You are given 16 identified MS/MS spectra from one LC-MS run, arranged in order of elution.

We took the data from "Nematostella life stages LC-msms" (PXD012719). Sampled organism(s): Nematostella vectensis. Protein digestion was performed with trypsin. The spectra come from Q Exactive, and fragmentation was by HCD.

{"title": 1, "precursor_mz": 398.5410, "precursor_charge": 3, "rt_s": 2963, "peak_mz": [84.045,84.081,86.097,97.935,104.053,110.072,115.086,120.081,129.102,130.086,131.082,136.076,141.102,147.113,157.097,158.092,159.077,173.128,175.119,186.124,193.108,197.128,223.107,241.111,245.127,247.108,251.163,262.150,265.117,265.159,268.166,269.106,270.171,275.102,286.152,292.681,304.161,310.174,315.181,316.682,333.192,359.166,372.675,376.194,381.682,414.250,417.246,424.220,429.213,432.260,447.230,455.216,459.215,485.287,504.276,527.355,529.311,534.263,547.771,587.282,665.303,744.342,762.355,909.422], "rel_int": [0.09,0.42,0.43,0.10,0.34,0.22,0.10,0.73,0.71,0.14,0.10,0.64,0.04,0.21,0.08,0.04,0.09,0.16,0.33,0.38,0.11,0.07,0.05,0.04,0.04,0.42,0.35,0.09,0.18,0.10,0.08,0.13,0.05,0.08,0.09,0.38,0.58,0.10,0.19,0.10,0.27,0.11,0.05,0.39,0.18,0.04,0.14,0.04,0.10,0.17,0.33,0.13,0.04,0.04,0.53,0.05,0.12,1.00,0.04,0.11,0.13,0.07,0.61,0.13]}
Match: VGKFPMSANSR 99%
Mods: none
Elemental formula: C51H84N16O15S
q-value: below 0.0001
Protein: Dihydrolipoyl dehydrogenase (NEMVEDRAFT_v1g177276, A7RFT6)
Residues the ladder does not order: none
Explained peaks: [(84.081, "imm K-NH3"), (104.053, "imm M"), (120.081, "imm F"), (129.102, "a2"), (131.082, "internal SA-CO"), (157.097, "b2"), (158.092, "y1-NH3"), (159.077, "internal SA"), (175.119, "y1"), (186.124, "internal GK"), (245.127, "y2-NH3"), (262.150, "y2"), (265.159, "b5^2"), (268.166, "b3-NH3"), (333.192, "internal GKF"), (359.166, "y3-NH3"), (372.675, "y7-H2O^2"), (376.194, "y3"), (381.682, "y7^2"), (414.250, "b4-H2O"), (429.213, "y4-H2O"), (432.260, "b4"), (447.230, "y4"), (455.216, "y8^2"), (529.311, "b5"), (534.263, "y5"), (547.771, "y10^2"), (665.303, "y6"), (744.342, "y7-H2O"), (762.355, "y7"), (909.422, "y8")]

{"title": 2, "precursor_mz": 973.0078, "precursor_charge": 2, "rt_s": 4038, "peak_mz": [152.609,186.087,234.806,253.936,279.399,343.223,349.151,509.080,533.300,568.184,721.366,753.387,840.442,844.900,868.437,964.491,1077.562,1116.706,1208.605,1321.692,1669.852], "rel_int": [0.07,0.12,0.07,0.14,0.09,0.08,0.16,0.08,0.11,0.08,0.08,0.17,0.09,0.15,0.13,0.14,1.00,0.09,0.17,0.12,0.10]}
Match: FKGQYLMPNIGYGSNKK 90%
Mods: none
Elemental formula: C89H137N23O24S
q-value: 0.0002
Protein: 60S ribosomal protein L32 (NEMVEDRAFT_v1g240738, A7RU93)
Residues the ladder does not order: F1-Y5, P8-I10, G11-Y12, G13-K17
Explained peaks: [(186.087, "internal GQ"), (349.151, "internal GQY"), (533.300, "y5"), (753.387, "y7"), (840.442, "a7"), (868.437, "b7"), (964.491, "parent-NH3^2"), (1077.562, "y10"), (1208.605, "y11"), (1321.692, "y12")]

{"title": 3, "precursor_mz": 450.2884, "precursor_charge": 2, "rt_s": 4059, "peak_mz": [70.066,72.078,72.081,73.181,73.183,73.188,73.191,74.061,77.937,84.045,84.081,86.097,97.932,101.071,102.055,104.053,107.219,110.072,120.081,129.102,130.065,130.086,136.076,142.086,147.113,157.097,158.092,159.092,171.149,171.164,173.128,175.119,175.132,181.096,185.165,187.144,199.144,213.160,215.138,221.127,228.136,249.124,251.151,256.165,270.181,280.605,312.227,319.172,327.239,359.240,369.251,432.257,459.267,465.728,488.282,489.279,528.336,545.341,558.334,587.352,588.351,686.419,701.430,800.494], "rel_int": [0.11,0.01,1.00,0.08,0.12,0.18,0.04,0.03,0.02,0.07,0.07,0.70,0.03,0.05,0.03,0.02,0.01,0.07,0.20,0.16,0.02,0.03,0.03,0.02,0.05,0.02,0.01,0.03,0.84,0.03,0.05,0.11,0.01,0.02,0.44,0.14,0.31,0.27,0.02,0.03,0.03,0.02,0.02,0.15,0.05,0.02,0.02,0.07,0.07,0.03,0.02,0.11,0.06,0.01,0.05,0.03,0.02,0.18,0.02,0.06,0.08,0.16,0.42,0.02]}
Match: VVGVLLGSR 99%
Mods: none
Elemental formula: C40H74N12O11
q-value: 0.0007
Protein: 26S proteasome non-ATPase regulatory subunit 7 (NEMVEDRAFT_v1g161920, A7RRK5)
Residues the ladder does not order: G7-S8
Explained peaks: [(72.081, "imm V"), (86.097, "imm L/I"), (129.102, "internal VG-CO"), (157.097, "internal VG"), (158.092, "y1-NH3"), (171.149, "a2"), (175.119, "y1"), (185.165, "internal VL-CO"), (199.144, "b2"), (213.160, "internal VL"), (256.165, "b3"), (270.181, "internal GVL"), (319.172, "y3"), (369.251, "internal VGVL"), (432.257, "y4"), (545.341, "y5"), (701.430, "y7"), (800.494, "y8")]

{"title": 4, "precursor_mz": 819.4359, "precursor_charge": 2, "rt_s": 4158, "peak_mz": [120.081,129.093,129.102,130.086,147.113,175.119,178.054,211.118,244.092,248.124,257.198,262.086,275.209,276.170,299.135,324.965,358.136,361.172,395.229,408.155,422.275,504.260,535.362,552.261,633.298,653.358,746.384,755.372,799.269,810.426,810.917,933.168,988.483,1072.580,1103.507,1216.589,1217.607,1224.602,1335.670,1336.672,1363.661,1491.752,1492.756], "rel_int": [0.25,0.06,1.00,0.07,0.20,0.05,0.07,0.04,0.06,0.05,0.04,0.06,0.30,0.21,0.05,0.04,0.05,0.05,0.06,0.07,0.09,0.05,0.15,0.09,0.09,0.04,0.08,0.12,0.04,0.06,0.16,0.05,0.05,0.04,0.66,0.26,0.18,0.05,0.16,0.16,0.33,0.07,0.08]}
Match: ARFEELNQDLFKK 99%
Mods: none
Elemental formula: C74H116N20O22
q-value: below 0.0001
Protein: Uncharacterized protein (NEMVEDRAFT_v1g189485, A7SG65)
Residues the ladder does not order: A1-E4, N7-Q8
Explained peaks: [(120.081, "imm F"), (129.102, "y1-H2O"), (130.086, "y1-NH3"), (147.113, "y1"), (211.118, "b2-NH3"), (244.092, "internal QD"), (257.198, "y2-H2O"), (275.209, "y2"), (276.170, "internal FK"), (358.136, "internal NQD"), (422.275, "y3"), (504.260, "b4"), (535.362, "y4"), (552.261, "b9^2"), (633.298, "b5"), (746.384, "b6"), (810.426, "parent-H2O^2"), (810.917, "parent-NH3^2"), (988.483, "b8"), (1103.507, "b9"), (1216.589, "b10"), (1335.670, "a11"), (1336.672, "a11 M+1"), (1363.661, "b11"), (1491.752, "b12"), (1492.756, "b12 M+1")]

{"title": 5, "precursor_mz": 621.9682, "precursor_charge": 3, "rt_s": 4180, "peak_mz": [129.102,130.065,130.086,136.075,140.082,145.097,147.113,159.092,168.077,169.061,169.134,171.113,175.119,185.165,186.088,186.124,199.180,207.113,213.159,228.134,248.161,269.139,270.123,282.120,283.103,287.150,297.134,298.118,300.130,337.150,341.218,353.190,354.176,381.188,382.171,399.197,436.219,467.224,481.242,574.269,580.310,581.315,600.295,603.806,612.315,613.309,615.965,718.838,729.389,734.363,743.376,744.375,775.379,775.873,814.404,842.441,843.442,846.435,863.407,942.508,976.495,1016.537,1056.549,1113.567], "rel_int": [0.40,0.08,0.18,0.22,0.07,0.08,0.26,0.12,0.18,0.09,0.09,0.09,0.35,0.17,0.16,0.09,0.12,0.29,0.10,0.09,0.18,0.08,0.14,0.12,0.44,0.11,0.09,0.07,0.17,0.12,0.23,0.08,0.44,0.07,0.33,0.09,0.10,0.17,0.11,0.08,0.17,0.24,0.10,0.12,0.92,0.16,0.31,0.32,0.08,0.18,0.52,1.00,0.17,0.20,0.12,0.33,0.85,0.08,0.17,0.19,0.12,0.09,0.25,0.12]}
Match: QWIGC(cam)DKLEGSNDITK 90%
Mods: carbamidomethylation on C5
Elemental formula: C79H126N22O28S
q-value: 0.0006
Protein: AMP deaminase (NEMVEDRAFT_v1g188407, A7SD62)
Residues the ladder does not order: Q1-W2, G4-K7, G10-I14
Explained peaks: [(129.102, "y1-H2O"), (130.086, "y1-NH3"), (147.113, "y1"), (159.092, "imm W"), (248.161, "y2"), (287.150, "a2"), (297.134, "b2-H2O"), (298.118, "b2-NH3"), (615.965, "parent-H2O^3"), (718.838, "y13^2"), (734.363, "y7"), (775.379, "y14^2"), (863.407, "y8"), (976.495, "y9")]

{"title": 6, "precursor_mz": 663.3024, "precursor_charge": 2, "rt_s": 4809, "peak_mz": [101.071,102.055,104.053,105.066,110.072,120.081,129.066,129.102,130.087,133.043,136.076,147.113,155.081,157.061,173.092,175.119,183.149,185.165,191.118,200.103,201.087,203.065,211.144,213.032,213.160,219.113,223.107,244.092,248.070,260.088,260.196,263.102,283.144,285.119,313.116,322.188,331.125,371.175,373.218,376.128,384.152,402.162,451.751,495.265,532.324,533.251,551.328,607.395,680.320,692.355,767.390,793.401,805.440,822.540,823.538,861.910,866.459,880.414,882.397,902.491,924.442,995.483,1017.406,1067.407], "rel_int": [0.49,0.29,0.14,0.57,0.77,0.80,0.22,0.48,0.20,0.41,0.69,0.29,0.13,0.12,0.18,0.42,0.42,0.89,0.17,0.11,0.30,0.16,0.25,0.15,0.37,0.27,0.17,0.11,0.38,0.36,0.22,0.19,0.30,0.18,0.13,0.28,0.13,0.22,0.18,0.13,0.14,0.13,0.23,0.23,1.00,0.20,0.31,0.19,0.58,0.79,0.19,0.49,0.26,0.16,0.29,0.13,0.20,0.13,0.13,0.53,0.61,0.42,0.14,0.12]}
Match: SDGAAMIFC(cam)PTR 99%
Mods: carbamidomethylation on C9
Elemental formula: C55H88N16O18S2
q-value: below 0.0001
Residues the ladder does not order: S1-D2, P10-T11
Explained peaks: [(104.053, "imm M"), (120.081, "imm F"), (133.043, "imm C(cam)"), (175.119, "y1"), (200.103, "internal GAA"), (203.065, "b2"), (244.092, "internal DGA"), (260.088, "b3"), (313.116, "b4-H2O"), (331.125, "b4"), (373.218, "y3"), (384.152, "b5-H2O"), (402.162, "b5"), (533.251, "y4"), (680.320, "y5"), (793.401, "y6"), (924.442, "y7"), (995.483, "y8")]

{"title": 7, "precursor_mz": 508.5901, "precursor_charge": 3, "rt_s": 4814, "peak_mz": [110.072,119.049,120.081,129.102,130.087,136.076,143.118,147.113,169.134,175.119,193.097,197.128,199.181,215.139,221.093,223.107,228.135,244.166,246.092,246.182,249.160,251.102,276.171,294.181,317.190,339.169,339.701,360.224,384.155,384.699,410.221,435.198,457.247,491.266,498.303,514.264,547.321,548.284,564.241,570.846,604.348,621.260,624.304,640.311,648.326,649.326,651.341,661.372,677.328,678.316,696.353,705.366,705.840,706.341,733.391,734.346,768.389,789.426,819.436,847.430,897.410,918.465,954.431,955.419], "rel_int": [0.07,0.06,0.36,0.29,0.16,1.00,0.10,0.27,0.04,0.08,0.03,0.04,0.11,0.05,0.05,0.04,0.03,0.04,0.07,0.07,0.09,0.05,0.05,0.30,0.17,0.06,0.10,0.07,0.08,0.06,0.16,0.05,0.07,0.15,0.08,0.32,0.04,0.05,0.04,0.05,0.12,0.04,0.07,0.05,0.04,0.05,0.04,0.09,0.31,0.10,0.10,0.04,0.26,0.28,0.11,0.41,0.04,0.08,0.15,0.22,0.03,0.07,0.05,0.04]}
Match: IYRDEGLYGYFK 99%
Mods: none
Elemental formula: C73H102N16O20
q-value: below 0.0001
Protein: Mitochondrial carrier protein (NEMVEDRAFT_v1g128500, A7SR69)
Residues the ladder does not order: R3-D4
Explained peaks: [(120.081, "imm F"), (129.102, "y1-H2O"), (130.087, "y1-NH3"), (136.076, "imm Y"), (147.113, "y1"), (193.097, "internal YG-CO"), (221.093, "internal YG"), (249.160, "a2"), (276.171, "y2-H2O"), (294.181, "y2"), (339.169, "b5^2"), (384.155, "internal YGY"), (435.198, "internal YRD"), (457.247, "y3"), (514.264, "y4"), (548.284, "b4"), (564.241, "internal YRDE"), (624.304, "y10^2"), (649.326, "a5"), (677.328, "b5"), (705.840, "y11^2"), (706.341, "y11^2 M+1"), (734.346, "b6"), (819.436, "a7"), (847.430, "b7")]

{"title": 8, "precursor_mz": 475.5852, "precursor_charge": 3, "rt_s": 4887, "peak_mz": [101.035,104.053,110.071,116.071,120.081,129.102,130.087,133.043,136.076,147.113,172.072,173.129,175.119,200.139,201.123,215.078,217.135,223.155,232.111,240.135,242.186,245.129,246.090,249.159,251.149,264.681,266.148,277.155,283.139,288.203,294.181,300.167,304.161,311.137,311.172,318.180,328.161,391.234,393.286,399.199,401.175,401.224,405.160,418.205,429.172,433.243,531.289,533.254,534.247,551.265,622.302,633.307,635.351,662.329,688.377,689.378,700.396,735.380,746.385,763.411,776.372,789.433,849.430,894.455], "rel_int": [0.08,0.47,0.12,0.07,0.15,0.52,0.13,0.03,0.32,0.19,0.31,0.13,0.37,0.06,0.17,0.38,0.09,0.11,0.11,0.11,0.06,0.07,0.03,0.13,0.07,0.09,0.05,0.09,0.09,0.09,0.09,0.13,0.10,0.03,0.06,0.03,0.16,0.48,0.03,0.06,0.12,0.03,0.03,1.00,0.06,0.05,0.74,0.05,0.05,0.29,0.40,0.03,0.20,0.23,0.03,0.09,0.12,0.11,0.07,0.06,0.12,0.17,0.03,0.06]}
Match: LKLYMNMLNER 99%
Mods: none
Elemental formula: C62H105N17O17S2
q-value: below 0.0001
Protein: Uncharacterized protein (NEMVEDRAFT_v1g247512, A7SUN8)
Residues the ladder does not order: L1-K2, L3-M5
Explained peaks: [(104.053, "imm M"), (136.076, "imm Y"), (175.119, "y1"), (242.186, "b2"), (266.148, "y4^2"), (304.161, "y2"), (401.175, "y3-NH3"), (418.205, "y3"), (531.289, "y4"), (662.329, "y5"), (746.385, "b6-NH3"), (763.411, "b6"), (776.372, "y6"), (894.455, "b7")]

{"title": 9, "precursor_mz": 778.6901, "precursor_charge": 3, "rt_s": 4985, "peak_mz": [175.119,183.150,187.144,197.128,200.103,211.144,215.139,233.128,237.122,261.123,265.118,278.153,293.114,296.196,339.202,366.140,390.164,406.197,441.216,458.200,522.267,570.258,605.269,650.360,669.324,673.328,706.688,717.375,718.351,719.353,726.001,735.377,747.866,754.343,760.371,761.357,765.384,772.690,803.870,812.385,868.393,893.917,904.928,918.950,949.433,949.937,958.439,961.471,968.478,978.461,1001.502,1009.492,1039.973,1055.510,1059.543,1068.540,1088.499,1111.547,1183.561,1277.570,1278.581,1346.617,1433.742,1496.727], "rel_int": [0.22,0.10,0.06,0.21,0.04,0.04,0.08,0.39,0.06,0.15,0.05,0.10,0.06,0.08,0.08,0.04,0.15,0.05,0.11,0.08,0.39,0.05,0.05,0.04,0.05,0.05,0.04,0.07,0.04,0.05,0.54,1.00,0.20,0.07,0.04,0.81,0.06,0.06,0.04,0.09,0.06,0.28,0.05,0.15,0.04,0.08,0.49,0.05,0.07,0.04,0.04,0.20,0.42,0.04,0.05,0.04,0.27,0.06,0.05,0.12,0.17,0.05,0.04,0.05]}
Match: GTPYEYEGPREESGIVEYMK 98%
Mods: none
Elemental formula: C103H152N24O36S
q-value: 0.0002
Protein: Protein disulfide-isomerase (NEMVEDRAFT_v1g193399, A7STM8)
Residues the ladder does not order: G1-T2, P9-E11, E12-I15, M19-K20
Explained peaks: [(261.123, "y2-NH3"), (278.153, "y2"), (390.164, "internal PYE"), (441.216, "y3"), (570.258, "y4"), (669.324, "y5"), (719.353, "y12^2"), (726.001, "y18^3"), (747.866, "y13^2"), (765.384, "y6-NH3"), (772.690, "parent-H2O^3"), (803.870, "y14-NH3^2"), (812.385, "y14^2"), (893.917, "y15^2"), (949.433, "y16-H2O^2"), (949.937, "y16-H2O^2 M+1"), (958.439, "y16^2"), (1039.973, "y17^2"), (1055.510, "y9"), (1088.499, "y18^2")]

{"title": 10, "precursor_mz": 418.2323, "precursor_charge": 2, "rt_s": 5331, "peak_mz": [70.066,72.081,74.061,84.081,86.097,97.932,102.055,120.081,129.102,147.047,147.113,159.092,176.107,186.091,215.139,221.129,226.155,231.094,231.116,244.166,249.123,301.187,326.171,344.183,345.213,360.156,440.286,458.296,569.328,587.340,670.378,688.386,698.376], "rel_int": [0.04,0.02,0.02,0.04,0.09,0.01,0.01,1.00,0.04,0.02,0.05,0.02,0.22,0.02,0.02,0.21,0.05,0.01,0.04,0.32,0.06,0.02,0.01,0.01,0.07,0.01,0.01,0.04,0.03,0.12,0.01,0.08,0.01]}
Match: FTEITPK 99%
Mods: none
Elemental formula: C39H62N8O12
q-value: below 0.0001
Protein: Vitellogenin (NEMVEDRAFT_v1g205229, A7S177)
Residues the ladder does not order: none
Explained peaks: [(70.066, "imm P"), (74.061, "imm T"), (84.081, "imm K-NH3"), (86.097, "imm L/I"), (102.055, "imm E"), (120.081, "imm F"), (129.102, "y1-H2O"), (147.113, "y1"), (215.139, "internal IT"), (221.129, "a2"), (226.155, "y2-H2O"), (231.116, "b2-H2O"), (244.166, "y2"), (249.123, "b2"), (326.171, "internal TEI-H2O"), (344.183, "internal TEI"), (345.213, "y3"), (360.156, "b3-H2O"), (440.286, "y4-H2O"), (458.296, "y4"), (569.328, "y5-H2O"), (587.340, "y5"), (670.378, "y6-H2O"), (688.386, "y6")]

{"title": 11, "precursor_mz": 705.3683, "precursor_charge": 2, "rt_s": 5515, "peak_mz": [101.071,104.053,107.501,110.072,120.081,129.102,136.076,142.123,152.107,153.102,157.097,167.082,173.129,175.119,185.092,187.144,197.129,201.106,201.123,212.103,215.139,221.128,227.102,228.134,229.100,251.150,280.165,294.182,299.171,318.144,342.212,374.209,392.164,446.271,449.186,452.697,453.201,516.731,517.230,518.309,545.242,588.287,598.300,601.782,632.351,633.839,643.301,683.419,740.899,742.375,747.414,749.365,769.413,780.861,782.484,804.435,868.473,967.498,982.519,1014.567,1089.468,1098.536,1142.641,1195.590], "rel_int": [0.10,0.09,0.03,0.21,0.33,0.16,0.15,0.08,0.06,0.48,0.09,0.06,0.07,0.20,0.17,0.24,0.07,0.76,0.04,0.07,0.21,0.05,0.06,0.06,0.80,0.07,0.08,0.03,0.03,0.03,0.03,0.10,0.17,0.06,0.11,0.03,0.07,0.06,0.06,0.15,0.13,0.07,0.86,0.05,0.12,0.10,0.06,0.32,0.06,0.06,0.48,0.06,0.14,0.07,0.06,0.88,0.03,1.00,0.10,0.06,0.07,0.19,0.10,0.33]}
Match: LTPMYGPGFTGLR 99%
Mods: none
Elemental formula: C65H100N16O17S
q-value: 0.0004
Protein: Ubiquitin carboxyl-terminal hydrolase (NEMVEDRAFT_v1g78936, A7REZ3)
Residues the ladder does not order: L1-T2, P7-F9, T10-L12
Explained peaks: [(104.053, "imm M"), (120.081, "imm F"), (136.076, "imm Y"), (175.119, "y1"), (187.144, "a2"), (197.129, "b2-H2O"), (201.106, "internal PM-CO"), (212.103, "internal GPG"), (215.139, "b2"), (229.100, "internal PM"), (294.182, "b3-H2O"), (318.144, "internal YGP"), (374.209, "y7^2"), (392.164, "internal PMY"), (446.271, "y4"), (449.186, "internal PMYG"), (588.287, "b5-H2O"), (598.300, "y11^2"), (632.351, "y6-H2O"), (747.414, "y7"), (804.435, "y8"), (967.498, "y9"), (1098.536, "y10"), (1195.590, "y11")]

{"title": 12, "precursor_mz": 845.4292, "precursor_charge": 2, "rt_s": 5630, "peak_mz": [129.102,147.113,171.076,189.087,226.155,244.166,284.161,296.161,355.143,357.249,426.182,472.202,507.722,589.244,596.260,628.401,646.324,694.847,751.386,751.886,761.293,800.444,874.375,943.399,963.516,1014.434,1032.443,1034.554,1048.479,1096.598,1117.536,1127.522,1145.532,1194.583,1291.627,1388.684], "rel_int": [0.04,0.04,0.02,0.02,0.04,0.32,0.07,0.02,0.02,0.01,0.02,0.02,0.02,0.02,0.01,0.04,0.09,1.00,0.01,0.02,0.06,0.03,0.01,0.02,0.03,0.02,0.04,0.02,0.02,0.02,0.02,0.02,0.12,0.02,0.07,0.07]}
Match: TSLPPC(cam)AYGDLSALPK 99%
Mods: carbamidomethylation on C6
Elemental formula: C75H120N18O24S
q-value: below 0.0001
Protein: phosphoenolpyruvate carboxykinase (GTP) (NEMVEDRAFT_v1g166171, A7S417)
Residues the ladder does not order: T1-S2, G9-D10, L11-A13
Explained peaks: [(129.102, "y1-H2O"), (147.113, "y1"), (171.076, "b2-H2O"), (189.087, "b2"), (226.155, "y2-H2O"), (244.166, "y2"), (284.161, "b3-H2O"), (355.143, "internal PPC(cam)"), (357.249, "y3"), (426.182, "internal PPC(cam)A"), (589.244, "internal PPC(cam)AY"), (628.401, "y6"), (646.324, "y12^2"), (694.847, "y13^2"), (751.386, "y14^2"), (751.886, "y14^2 M+1"), (800.444, "y8"), (963.516, "y9"), (1034.554, "y10"), (1194.583, "y11"), (1291.627, "y12"), (1388.684, "y13")]

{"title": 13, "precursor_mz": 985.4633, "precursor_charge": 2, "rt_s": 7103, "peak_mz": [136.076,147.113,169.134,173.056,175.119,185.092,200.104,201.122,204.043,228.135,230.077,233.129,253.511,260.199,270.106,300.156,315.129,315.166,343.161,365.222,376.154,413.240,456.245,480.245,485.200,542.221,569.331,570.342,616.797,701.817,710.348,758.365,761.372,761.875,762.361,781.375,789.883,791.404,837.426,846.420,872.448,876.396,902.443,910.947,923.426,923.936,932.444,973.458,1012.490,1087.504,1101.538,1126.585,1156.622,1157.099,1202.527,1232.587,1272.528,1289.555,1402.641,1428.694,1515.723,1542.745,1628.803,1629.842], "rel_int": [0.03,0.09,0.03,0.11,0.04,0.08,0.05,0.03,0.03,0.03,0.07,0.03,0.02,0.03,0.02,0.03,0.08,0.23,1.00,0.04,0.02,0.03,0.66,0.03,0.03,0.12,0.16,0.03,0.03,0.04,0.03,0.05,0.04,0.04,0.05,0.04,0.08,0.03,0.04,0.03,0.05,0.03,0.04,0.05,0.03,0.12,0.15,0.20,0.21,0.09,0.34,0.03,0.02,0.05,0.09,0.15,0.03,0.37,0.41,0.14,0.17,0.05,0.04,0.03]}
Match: (ac)-AAQDGGPVMPLELTDEER 90%
Mods: acetylation on the N-terminus
Elemental formula: C82H132N22O32S
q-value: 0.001
Residues the ladder does not order: A1-A2, Q3-D4, P7-V8, P10-E12, L13-E17
Explained peaks: [(175.119, "y1"), (185.092, "b2"), (485.200, "b5"), (542.221, "b6"), (616.797, "y10^2"), (762.361, "y6"), (1101.538, "y9"), (1232.587, "y10"), (1428.694, "y12"), (1542.745, "y14")]

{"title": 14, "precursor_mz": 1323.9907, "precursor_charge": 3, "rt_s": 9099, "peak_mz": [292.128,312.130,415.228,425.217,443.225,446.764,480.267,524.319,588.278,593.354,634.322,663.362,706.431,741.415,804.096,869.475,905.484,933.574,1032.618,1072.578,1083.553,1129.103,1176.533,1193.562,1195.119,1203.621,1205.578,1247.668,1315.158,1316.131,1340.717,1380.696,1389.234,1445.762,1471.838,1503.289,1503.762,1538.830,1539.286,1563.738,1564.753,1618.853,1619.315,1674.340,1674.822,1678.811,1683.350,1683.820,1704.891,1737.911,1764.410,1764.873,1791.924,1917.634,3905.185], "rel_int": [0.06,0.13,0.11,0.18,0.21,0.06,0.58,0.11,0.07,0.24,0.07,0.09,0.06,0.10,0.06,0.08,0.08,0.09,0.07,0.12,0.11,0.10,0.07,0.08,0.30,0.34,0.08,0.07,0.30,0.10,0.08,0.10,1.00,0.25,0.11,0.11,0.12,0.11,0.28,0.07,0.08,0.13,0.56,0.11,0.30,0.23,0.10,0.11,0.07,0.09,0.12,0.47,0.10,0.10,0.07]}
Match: SAGGGIYQC(cam)ADIPFFEIGSVYHEYYLVNLLLPAHR 90%
Mods: carbamidomethylation on C9
Elemental formula: C185H269N45O51S
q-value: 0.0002
Residues the ladder does not order: S1-I6, Y7-C9, F14-E16, G18-Y21, H22-E23, Y24-L26, N28-L29, P32-R35
Explained peaks: [(292.128, "internal YQ"), (312.130, "b5-H2O"), (415.228, "a6"), (425.217, "b6-H2O"), (443.225, "b6"), (480.267, "y4"), (588.278, "b7-H2O"), (593.354, "y5"), (634.322, "internal PFFEI"), (706.431, "y6"), (869.475, "y14^2"), (933.574, "y8"), (1032.618, "y9"), (1072.578, "y18^2"), (1129.103, "y19^2"), (1176.533, "b22-H2O^2"), (1340.717, "y22^2"), (1380.696, "y23-NH3^2"), (1389.234, "y23^2"), (1445.762, "y24^2"), (1471.838, "y12"), (1503.289, "y25^2"), (1538.830, "y26^2"), (1674.340, "y28-NH3^2"), (1737.911, "y14"), (1764.410, "y29^2")]

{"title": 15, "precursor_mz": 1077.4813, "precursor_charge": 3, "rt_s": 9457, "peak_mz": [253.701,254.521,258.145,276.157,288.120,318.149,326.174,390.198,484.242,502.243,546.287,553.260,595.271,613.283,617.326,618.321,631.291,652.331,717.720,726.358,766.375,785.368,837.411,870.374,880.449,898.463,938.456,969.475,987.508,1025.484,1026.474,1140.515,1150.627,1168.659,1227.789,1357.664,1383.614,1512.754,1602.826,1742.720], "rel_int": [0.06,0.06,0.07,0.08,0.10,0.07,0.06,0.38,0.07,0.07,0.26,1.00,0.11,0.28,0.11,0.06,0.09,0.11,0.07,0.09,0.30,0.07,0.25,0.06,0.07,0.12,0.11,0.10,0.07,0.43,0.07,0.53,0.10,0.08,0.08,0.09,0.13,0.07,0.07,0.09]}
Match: ETISEALTAASDWLDEDGWDSTANVYNEK 90%
Mods: none
Elemental formula: C139H204N34O55
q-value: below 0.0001
Protein: Hypoxia up-regulated protein 1 (NEMVEDRAFT_v1g172038, A7SM46)
Residues the ladder does not order: E1-A6, L7-A10, S11-L14, D15-D17, G18-W19, E28-K29
Explained peaks: [(258.145, "y2-H2O"), (276.157, "y2"), (288.120, "internal SEA"), (318.149, "y5-NH3^2"), (326.174, "b3-H2O"), (390.198, "y3"), (553.260, "y4"), (613.283, "b6-H2O"), (631.291, "b6"), (652.331, "y5"), (726.358, "b7-H2O"), (766.375, "y6"), (837.411, "y7"), (898.463, "b9-H2O"), (938.456, "y8"), (969.475, "b10-H2O"), (987.508, "b10"), (1025.484, "y9"), (1140.515, "y10"), (1383.614, "y12"), (1742.720, "y15")]

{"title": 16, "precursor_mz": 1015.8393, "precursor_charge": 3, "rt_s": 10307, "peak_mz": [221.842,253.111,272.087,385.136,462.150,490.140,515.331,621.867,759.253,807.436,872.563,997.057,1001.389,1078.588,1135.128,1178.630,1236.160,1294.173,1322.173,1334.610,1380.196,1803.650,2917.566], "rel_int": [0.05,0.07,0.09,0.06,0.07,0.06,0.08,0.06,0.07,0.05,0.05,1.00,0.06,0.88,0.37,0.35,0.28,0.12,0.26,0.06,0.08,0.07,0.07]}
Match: (ac)-ASSDGDDSLYPIAVLIDELRNEDVQLR 90%
Mods: acetylation on the N-terminus
Elemental formula: C130H209N35O49
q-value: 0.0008
Protein: Phosphatase PP2A regulatory subunit A/Splicing factor 3B subunit 1-like HEAT repeat domain-containing protein (NEMVEDRAFT_v1g237453, A7SRI7)
Residues the ladder does not order: A1-D4, G5-D6, D7-S8, P11-D23, V24-R27
Explained peaks: [(385.136, "b4-H2O"), (515.331, "y4"), (997.057, "y17^2"), (1078.588, "y18^2"), (1135.128, "y19^2"), (1236.160, "y21^2"), (1322.173, "y23^2")]